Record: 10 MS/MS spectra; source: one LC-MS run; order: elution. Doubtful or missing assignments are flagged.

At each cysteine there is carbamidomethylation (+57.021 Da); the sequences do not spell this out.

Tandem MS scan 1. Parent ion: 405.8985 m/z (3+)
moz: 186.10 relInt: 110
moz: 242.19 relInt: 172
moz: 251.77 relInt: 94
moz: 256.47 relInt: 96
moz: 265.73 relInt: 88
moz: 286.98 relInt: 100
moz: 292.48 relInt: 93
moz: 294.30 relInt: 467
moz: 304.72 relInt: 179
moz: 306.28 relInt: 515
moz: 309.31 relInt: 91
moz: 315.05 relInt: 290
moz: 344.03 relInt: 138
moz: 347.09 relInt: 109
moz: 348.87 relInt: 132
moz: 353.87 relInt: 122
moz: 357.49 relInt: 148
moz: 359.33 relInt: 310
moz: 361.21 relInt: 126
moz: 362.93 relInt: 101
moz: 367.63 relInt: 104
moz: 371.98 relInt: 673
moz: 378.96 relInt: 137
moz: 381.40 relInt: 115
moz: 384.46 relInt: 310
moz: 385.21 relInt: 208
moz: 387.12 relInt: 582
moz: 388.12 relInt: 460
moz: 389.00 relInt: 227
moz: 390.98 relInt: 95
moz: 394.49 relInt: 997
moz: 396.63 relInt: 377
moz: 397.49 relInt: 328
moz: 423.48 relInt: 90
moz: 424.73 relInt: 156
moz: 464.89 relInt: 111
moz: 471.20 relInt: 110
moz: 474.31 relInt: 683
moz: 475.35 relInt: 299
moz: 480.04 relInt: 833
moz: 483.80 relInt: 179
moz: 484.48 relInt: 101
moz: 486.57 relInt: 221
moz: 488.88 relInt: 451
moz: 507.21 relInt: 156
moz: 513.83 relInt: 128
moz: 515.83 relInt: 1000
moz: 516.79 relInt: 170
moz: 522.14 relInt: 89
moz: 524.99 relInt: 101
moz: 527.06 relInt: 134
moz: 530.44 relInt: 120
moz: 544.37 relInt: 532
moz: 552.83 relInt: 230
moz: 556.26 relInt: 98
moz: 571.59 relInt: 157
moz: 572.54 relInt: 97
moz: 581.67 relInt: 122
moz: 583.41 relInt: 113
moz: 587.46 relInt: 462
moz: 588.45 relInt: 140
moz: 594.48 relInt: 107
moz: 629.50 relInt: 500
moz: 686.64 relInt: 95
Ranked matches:
  RSQASVLDAIR (confidence 99%)
Mods: none
Molecular formula: C50H90N18O17
Explained intensity: 29%
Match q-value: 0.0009
Observed mass: 1214.674 Da
What each peak is:
y3: 359.33
y4: 474.31
y5: 587.46
y5++: 294.30
y6++: 344.03
y7++: 387.12
b5++: 265.73
b6: 629.50
b7++: 371.98
b9++: 464.89
b5 or y10++: 530.44
y4 isotope: 475.35
y5 isotope: 588.45

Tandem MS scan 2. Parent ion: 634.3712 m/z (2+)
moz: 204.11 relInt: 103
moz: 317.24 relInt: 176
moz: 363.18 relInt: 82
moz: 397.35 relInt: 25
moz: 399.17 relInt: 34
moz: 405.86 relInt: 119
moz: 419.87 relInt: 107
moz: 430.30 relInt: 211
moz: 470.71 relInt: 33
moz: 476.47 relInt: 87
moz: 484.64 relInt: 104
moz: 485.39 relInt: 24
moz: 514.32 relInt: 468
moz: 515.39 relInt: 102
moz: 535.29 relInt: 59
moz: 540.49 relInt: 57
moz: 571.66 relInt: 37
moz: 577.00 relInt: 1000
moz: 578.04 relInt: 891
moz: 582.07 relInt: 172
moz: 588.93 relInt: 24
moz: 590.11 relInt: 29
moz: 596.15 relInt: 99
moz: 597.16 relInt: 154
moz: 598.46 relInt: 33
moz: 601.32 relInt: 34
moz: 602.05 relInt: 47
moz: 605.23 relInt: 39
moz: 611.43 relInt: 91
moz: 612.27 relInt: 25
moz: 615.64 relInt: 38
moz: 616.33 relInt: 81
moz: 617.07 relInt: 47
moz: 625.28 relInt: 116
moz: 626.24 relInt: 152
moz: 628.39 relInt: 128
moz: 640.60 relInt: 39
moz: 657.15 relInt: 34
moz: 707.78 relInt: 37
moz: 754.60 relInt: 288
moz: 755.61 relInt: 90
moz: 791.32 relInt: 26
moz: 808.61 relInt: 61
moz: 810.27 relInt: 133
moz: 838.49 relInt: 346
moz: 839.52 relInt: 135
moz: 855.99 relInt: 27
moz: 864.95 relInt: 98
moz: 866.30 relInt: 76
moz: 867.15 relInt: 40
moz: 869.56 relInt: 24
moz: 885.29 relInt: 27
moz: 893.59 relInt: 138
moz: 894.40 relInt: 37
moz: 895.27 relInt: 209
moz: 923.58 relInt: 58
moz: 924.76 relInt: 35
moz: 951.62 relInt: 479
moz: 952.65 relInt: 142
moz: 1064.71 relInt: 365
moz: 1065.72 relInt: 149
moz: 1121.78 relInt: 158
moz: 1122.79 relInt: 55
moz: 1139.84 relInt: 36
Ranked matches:
  RLEDNPIILGK (confidence 99%)
Mods: none
Molecular formula: C56H98N16O17
Explained intensity: 48%
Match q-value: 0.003
Observed mass: 1266.728 Da
What each peak is:
y2: 204.11
y3: 317.24
y4: 430.30
y6: 640.60
y7: 754.60
y8: 869.56
b3: 399.17
b4: 514.32
b5: 628.39
b7: 838.49
b7++: 419.87
b8: 951.62
b8++: 476.47
b9: 1064.71
b10: 1121.78
b5-NH3: 611.43
a8: 923.58
precursor-H2O++: 625.28
b4 isotope: 515.39
b5-NH3 isotope: 612.27
y7 isotope: 755.61
b7 isotope: 839.52
b8 isotope: 952.65
b9 isotope: 1065.72
b10 isotope: 1122.79

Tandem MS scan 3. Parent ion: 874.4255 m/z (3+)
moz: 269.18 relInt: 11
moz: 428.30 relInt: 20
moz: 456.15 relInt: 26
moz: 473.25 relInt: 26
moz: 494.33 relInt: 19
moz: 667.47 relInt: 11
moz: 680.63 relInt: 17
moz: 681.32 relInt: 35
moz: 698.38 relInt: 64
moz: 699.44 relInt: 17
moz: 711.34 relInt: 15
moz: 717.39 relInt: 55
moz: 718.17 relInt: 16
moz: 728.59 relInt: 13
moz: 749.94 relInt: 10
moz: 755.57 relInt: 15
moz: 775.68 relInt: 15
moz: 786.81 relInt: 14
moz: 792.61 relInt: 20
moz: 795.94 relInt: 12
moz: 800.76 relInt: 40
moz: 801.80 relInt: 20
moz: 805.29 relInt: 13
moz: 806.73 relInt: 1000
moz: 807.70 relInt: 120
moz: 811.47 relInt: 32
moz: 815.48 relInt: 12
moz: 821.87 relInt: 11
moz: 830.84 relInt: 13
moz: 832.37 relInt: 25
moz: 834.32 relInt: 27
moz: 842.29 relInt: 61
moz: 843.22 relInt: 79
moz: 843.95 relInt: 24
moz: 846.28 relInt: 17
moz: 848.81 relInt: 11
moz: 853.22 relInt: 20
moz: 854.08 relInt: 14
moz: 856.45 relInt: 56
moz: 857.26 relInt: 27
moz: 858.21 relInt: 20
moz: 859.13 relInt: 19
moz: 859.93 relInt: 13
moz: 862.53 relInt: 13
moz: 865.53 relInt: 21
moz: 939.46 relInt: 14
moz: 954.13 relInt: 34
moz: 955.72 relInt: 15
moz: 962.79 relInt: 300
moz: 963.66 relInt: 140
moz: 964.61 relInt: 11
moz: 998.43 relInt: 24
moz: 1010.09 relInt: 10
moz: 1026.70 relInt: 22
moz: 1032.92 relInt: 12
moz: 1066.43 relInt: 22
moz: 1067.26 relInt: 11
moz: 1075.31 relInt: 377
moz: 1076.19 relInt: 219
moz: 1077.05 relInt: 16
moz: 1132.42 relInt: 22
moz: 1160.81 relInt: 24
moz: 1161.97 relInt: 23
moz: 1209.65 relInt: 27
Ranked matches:
  GFPGNPGAPGSPGPAGHQGAVGSP[Oxidation]GPAGPR (confidence 35%)
Observed mass: 2620.255 Da
What each peak is:
y9: 811.47
y19++: 842.29
y22++: 962.79
y24++: 1026.70
y25++: 1075.31
y26++: 1132.42
y27++: 1160.81
y28+++: 806.73
b5: 473.25
b8: 698.38
b20++: 856.45
b8 isotope: 699.44

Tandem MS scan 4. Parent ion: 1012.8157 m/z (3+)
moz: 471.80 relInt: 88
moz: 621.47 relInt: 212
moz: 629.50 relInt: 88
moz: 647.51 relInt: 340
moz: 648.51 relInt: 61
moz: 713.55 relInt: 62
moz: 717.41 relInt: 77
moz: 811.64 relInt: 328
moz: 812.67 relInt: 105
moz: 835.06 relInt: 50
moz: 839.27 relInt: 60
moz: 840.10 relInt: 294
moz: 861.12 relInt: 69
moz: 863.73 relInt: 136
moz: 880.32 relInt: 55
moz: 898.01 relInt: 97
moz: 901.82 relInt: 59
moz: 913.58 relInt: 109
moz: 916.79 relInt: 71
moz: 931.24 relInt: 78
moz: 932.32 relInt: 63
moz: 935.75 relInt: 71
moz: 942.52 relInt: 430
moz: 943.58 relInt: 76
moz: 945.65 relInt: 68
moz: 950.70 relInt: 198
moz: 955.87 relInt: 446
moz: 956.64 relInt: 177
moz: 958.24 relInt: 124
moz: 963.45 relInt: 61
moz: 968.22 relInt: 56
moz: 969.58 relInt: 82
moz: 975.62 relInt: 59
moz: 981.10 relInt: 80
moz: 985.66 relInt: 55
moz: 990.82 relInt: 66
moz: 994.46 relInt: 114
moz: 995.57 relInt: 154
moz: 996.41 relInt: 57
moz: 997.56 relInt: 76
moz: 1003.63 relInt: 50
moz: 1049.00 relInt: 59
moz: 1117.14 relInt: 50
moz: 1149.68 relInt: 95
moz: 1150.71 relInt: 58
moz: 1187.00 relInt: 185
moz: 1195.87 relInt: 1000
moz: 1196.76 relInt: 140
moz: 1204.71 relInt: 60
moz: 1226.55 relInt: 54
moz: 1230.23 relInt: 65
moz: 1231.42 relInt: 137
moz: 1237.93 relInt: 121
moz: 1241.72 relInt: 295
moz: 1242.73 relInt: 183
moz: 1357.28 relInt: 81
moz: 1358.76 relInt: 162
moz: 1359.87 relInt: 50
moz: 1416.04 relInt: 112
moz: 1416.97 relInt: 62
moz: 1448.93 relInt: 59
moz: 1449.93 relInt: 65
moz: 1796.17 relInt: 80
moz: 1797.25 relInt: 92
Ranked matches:
  GLPGPPGAPGPQGFQGPPGEP[Oxidation]GEP[Oxidation]GASGPMGPR (confidence 15%)
  GLPGPPGAPGPQGFQGPPGEP[Oxidation]GEPGASGPM[Oxidation]GPR (confidence 10%)
  GLPGPPGAPGPQGFQGPPGEP[Oxidation]GEPGASGP[Oxidation]MGPR (confidence 5%)
  GLPGPPGAPGPQGFQGPPGEP[Oxidation]GEPGASGPMGP[Oxidation]R (confidence 5%)
The peaks do not settle the modification site.
Observed mass: 3035.425 Da
What each peak is, assuming the first:
y10: 942.52
y10++: 471.80
y13: 1241.72
y13++: 621.47
y17++: 811.64
y18++: 840.10
y25++: 1195.87
y26++: 1231.42
b8: 647.51
b15: 1358.76
b16: 1416.04
b20: 1796.17
b8-H2O: 629.50
b8 isotope: 648.51
y10 isotope: 943.58
y13 isotope: 1242.73
b15 isotope: 1359.87
b16 isotope: 1416.97
b20 isotope: 1797.25

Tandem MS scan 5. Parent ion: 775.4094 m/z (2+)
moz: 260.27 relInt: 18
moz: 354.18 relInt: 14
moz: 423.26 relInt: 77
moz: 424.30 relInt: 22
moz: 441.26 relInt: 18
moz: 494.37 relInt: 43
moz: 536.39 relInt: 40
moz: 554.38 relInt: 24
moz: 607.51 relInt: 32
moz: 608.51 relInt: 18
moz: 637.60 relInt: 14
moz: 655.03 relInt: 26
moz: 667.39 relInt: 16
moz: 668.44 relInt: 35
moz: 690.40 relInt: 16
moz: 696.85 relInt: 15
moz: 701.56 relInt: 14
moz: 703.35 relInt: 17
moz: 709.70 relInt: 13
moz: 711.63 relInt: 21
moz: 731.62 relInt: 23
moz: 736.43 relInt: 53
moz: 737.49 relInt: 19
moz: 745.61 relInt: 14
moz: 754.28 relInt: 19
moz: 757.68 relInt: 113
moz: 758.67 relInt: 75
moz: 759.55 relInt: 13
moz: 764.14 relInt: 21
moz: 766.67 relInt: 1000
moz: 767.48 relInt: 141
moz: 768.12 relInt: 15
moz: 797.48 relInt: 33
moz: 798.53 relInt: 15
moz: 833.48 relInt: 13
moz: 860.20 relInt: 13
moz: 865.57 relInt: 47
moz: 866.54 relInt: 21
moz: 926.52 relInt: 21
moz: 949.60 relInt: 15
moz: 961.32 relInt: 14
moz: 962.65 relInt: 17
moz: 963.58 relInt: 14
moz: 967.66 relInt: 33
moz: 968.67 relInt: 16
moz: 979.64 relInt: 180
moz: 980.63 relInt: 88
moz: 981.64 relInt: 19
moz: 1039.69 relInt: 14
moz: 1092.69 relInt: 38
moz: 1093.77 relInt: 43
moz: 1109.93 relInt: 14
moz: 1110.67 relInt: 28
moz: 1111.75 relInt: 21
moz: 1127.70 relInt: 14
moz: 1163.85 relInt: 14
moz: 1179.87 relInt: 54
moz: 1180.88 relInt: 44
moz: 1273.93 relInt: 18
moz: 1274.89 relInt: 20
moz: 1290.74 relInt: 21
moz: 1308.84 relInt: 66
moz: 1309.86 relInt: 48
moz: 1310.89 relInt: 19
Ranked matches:
  QIESLNEELAYLK (confidence 99%)
Mods: none
Molecular formula: C69H112N16O24
Explained intensity: 69%
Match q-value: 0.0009
Observed mass: 1548.804 Da
What each peak is:
y2: 260.27
y3: 423.26
y4: 494.37
y5: 607.51
y6: 736.43
y7: 865.57
y8: 979.64
y9: 1092.69
y10: 1179.87
y11: 1308.84
y11++: 655.03
y12++: 711.63
b10: 1127.70
b5-NH3: 554.38
b6-NH3: 668.44
b7-NH3: 797.48
b8-NH3: 926.52
b10-NH3: 1110.67
precursor-H2O++: 766.67
y3 isotope: 424.30
y6 isotope: 737.49
b7-NH3 isotope: 798.53
y7 isotope: 866.54
y8 isotope: 980.63
b10-NH3 isotope: 1111.75
y10 isotope: 1180.88
y11 isotope: 1309.86

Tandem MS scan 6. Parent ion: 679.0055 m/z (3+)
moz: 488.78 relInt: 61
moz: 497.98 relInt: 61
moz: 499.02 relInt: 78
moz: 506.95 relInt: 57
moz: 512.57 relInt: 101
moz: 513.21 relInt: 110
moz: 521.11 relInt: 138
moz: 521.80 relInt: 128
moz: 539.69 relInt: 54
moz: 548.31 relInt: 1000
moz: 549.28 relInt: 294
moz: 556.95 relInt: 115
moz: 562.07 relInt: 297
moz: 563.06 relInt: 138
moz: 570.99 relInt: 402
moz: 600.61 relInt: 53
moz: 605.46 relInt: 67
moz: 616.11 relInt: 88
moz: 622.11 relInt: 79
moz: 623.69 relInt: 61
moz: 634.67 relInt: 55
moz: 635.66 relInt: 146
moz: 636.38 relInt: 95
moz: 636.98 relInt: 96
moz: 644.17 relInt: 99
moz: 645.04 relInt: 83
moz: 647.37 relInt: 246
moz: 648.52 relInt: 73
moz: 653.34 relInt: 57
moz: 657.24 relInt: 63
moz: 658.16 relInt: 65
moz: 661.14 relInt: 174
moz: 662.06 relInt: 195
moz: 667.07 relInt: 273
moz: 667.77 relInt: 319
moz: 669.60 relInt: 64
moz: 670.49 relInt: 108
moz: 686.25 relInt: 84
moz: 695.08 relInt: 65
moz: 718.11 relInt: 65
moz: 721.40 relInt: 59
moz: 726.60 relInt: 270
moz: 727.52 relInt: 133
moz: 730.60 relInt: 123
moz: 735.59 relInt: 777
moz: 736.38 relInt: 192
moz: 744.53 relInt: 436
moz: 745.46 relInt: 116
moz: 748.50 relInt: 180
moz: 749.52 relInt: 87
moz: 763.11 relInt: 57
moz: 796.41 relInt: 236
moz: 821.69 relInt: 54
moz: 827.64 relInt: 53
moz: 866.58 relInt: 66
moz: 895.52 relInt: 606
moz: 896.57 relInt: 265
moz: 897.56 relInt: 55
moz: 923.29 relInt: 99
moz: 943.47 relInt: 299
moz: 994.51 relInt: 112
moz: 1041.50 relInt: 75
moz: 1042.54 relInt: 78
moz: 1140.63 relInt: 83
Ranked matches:
  QHIATNDNFVFTVPEFR (confidence 90%)
Mods: none
Molecular formula: C93H135N25O27
Explained intensity: 46%
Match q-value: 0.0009
Observed mass: 2033.995 Da
What each peak is:
y4: 548.31
y5: 647.37
y6: 748.50
y7: 895.52
y8: 994.51
y8++: 497.98
b9: 1041.50
b10: 1140.63
b10++: 570.99
b12++: 695.08
b13++: 744.53
b13-H2O++: 735.59
y4 isotope: 549.28
y5 isotope: 648.52
y6 isotope: 749.52
y7 isotope: 896.57

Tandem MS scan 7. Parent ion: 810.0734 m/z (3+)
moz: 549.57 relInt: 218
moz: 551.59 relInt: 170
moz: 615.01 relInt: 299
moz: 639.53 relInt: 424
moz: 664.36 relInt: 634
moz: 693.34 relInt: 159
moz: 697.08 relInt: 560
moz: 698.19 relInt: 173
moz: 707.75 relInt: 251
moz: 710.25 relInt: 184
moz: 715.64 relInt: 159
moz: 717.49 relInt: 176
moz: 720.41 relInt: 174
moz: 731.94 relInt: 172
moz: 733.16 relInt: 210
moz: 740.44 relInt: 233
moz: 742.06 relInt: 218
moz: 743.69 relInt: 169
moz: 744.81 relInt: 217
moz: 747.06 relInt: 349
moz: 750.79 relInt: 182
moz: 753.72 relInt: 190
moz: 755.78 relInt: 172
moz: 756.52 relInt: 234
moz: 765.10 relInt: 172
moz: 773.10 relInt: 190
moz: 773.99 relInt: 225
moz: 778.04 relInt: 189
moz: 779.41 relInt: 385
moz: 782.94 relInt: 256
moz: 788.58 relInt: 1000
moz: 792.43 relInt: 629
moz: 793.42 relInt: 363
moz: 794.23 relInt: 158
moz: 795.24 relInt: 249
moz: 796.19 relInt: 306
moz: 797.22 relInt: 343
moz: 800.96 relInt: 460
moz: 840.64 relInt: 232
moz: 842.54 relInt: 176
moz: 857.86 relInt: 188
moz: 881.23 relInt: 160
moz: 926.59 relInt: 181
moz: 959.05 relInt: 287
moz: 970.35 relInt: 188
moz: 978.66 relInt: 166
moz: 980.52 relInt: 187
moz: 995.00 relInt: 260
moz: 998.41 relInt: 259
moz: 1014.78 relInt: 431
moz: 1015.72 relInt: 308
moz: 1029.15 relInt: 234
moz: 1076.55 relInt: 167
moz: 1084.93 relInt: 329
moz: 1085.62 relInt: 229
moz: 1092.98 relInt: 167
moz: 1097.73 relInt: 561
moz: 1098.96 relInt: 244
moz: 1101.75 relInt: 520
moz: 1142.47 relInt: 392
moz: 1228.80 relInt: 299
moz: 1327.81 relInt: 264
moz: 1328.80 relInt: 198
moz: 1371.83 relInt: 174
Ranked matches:
  TAQGDPAEEVVMVSGNQNDLLLK (confidence 90%)
Mods: none
Molecular formula: C102H170N28O38S
Explained intensity: 25%
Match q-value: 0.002
Observed mass: 2427.198 Da
What each peak is:
y6: 715.64
y9: 1014.78
y10: 1101.75
y10++: 551.59
y18++: 978.66
b11: 1097.73
b11++: 549.57
b12: 1228.80
b12++: 615.01
b13: 1327.81
b13++: 664.36
b17++: 857.86
y9 isotope: 1015.72
b13 isotope: 1328.80

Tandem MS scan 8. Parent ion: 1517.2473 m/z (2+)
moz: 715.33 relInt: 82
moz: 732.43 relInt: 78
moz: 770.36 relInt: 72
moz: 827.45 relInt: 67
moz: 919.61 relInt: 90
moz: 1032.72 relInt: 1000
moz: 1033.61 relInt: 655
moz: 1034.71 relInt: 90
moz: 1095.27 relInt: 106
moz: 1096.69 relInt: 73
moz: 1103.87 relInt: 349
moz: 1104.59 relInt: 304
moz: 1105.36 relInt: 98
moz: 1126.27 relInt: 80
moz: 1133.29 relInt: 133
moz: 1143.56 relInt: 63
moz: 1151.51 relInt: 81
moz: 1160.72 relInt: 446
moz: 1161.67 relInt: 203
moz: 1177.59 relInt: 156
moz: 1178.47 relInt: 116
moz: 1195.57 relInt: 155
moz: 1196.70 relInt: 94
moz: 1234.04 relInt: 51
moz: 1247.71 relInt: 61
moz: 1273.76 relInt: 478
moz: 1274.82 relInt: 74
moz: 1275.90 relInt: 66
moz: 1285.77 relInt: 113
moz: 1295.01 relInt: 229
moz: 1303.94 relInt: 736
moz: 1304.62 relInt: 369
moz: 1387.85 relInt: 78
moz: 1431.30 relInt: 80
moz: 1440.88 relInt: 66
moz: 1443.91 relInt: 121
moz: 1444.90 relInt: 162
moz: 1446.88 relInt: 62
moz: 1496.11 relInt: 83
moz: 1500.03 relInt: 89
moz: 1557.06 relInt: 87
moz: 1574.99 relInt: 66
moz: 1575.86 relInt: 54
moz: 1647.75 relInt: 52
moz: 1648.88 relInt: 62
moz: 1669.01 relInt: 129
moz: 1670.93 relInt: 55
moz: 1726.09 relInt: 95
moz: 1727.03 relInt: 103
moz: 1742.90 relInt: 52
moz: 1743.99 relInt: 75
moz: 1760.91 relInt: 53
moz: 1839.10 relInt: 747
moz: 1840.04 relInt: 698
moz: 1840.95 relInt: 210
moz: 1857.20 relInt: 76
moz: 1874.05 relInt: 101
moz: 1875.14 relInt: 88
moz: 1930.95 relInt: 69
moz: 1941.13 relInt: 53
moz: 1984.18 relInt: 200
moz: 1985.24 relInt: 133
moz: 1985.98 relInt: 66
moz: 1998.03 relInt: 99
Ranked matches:
  GPSGEP[Oxidation]GTAGPP[Oxidation]GTP[Oxidation]GPQGILGAP[Oxidation]GFLGLP[Oxidation]GSR (confidence 35%)
Observed mass: 3032.480 Da
What each peak is:
y9: 919.61
y10: 1032.72
y11: 1103.87
y12: 1160.72
y13: 1273.76
y15: 1443.91
y17: 1669.01
y18: 1726.09
y19: 1839.10
y28++: 1303.94
b9: 770.36
b10: 827.45
b14: 1195.57
b19: 1647.75
b20: 1760.91
b21: 1874.05
b22: 1930.95
y23-H2O++: 1095.27
y30-H2O++: 1387.85
y31-H2O++: 1431.30
b14-H2O: 1177.59
b20-H2O: 1742.90
b20-NH3: 1743.99
b23-H2O: 1984.18
y10 isotope: 1033.61
y12 isotope: 1161.67
b14-H2O isotope: 1178.47
b14 isotope: 1196.70
y13 isotope: 1274.82
b19 isotope: 1648.88
y18 isotope: 1727.03
y19 isotope: 1840.04
b21 isotope: 1875.14
b23-H2O isotope: 1985.24

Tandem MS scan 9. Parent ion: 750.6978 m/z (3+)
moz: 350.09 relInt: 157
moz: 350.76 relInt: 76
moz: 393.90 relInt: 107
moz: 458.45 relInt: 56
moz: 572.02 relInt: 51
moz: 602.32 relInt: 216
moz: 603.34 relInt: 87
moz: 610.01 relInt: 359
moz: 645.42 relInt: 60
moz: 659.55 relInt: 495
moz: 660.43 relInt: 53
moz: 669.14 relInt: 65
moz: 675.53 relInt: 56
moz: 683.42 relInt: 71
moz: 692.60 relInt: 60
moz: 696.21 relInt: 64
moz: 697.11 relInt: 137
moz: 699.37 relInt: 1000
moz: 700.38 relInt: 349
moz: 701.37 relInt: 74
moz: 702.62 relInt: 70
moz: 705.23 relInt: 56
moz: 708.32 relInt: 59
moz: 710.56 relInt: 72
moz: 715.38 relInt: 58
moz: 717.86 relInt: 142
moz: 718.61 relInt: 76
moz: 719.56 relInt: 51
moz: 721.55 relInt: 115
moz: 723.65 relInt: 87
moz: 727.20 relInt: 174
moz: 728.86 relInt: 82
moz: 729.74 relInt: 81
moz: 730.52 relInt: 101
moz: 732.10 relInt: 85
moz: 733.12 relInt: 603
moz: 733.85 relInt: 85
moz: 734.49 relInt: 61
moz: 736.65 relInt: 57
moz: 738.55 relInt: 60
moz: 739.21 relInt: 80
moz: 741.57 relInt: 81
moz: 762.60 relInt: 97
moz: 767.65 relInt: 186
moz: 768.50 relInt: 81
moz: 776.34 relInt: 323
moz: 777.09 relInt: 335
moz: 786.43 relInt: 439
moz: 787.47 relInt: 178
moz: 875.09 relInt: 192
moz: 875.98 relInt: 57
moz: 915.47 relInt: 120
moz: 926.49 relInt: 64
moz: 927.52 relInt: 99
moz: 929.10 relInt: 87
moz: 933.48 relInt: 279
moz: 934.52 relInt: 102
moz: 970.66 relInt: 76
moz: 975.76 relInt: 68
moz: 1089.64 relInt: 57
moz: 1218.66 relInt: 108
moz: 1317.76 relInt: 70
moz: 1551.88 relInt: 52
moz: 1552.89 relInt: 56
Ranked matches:
  YGGLHFSDLVEVFSPPGSDRA (confidence 90%)
Mods: none
Molecular formula: C102H148N26O32
Explained intensity: 58%
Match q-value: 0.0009
Observed mass: 2249.072 Da
What each peak is:
y6: 602.32
y7: 699.37
y8: 786.43
y8++: 393.90
y9: 933.48
b10: 1089.64
b11: 1218.66
b11++: 610.01
b12: 1317.76
b12++: 659.55
b13++: 733.12
b14: 1551.88
b14++: 776.34
y9-H2O: 915.47
b14-H2O++: 767.65
a7: 734.49
y6 isotope: 603.34
y7 isotope: 700.38
y8 isotope: 787.47
y9 isotope: 934.52
b14 isotope: 1552.89

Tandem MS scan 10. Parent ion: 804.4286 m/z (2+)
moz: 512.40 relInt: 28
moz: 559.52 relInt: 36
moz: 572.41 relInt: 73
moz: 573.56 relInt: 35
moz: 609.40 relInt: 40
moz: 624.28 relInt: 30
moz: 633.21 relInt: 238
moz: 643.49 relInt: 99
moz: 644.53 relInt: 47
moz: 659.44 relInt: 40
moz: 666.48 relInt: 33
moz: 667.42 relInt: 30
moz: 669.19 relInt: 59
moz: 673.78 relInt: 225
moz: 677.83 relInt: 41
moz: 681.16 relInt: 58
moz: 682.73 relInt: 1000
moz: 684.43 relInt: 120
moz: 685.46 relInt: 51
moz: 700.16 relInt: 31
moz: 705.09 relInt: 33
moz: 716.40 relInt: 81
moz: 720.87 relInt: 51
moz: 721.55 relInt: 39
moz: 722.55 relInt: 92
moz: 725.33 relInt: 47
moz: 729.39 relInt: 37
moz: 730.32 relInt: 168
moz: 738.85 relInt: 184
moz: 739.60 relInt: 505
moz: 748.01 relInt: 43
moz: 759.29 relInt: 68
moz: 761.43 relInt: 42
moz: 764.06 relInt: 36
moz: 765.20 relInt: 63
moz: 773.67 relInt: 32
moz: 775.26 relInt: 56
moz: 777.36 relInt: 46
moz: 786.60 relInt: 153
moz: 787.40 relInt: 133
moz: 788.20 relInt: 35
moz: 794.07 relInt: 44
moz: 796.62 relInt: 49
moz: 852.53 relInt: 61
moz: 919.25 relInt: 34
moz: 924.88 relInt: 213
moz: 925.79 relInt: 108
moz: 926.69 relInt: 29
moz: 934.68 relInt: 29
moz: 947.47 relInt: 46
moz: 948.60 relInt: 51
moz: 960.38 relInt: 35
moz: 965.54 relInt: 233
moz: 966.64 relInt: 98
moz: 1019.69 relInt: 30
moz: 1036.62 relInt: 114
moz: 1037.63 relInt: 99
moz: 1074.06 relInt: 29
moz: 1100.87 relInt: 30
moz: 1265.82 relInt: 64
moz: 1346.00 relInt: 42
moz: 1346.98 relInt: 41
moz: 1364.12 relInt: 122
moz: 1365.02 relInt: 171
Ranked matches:
  FFCQTPAIADIVIL (confidence 85%)
Mods: only the fixed ones
Molecular formula: C76H118N16O20S
Explained intensity: 23%
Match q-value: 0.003
Observed mass: 1606.843 Da
What each peak is:
y5: 572.41
y6: 643.49
y9: 924.88
b5: 684.43
b7: 852.53
b8: 965.54
b9: 1036.62
b5-H2O: 666.48
b8-H2O: 947.47
b8-NH3: 948.60
b9-NH3: 1019.69
y5 isotope: 573.56
y6 isotope: 644.53
b5 isotope: 685.46
y9 isotope: 925.79
b8 isotope: 966.64

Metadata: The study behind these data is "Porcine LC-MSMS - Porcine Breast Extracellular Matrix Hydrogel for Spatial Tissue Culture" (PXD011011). Sampled organism(s): Sus scrofa domesticus. Proteomic characterisation of the extracellular matrix extracted from decellularised porcine breast fatty tissue, used to make hydrogels and porous scaffolds for spatial culture of human breast cells. Decellularisation with detergents (conventional method versus a modified method) was followed by protein extraction with a urea/thiourea gradient and LC-MS/MS identification. Breast fatty tissue homogenised, defatted, decellularised with Triton X-100 or CHAPSO plus lipase, lyophilised; ECM proteins extracted with NaCl and urea/thiourea gradient, pooled, dialysed; LC-MS/MS on LTQ Orbitrap Elite. Recorded for this sample: material: decellularized breast fatty tissue extracellular matrix. The peptides come from proteins digested with trypsin. Acquisition instrument: LTQ Orbitrap Elite. Low-resolution MS/MS; allow 0.5 m/z on fragment masses.